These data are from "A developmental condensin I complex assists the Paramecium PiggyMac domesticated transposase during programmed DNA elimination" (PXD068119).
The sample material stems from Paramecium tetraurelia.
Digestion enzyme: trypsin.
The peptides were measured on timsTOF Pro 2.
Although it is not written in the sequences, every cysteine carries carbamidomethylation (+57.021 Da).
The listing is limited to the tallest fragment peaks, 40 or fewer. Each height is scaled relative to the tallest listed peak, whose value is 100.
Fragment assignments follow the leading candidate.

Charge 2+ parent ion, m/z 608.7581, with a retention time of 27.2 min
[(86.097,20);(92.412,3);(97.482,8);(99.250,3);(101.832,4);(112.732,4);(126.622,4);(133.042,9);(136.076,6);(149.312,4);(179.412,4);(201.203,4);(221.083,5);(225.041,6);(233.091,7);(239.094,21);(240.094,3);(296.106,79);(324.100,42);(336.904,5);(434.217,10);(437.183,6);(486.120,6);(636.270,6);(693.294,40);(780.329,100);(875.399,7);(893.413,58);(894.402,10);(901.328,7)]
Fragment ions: y7 = 780.329, a2 = 296.106, y8 = 893.413, b2 = 324.100, y6 = 693.294, imm L/I = 86.097, y3 = 434.217, a1 = 133.042, y8-H2O = 875.399, y5 = 636.270, b3 = 437.183, imm Y = 136.076
Suggested sequence: CYLSGSDCVR (secure, 99%)
Modified residues: only the fixed ones
Precursor mass error: +0.3 ppm
Explained intensity: 78%
Bonds covered: 5 of 9
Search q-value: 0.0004
Neutral mass: 1215.502 Da
Order not shown by the fragments: C1-Y2, S6-D7, C8-R10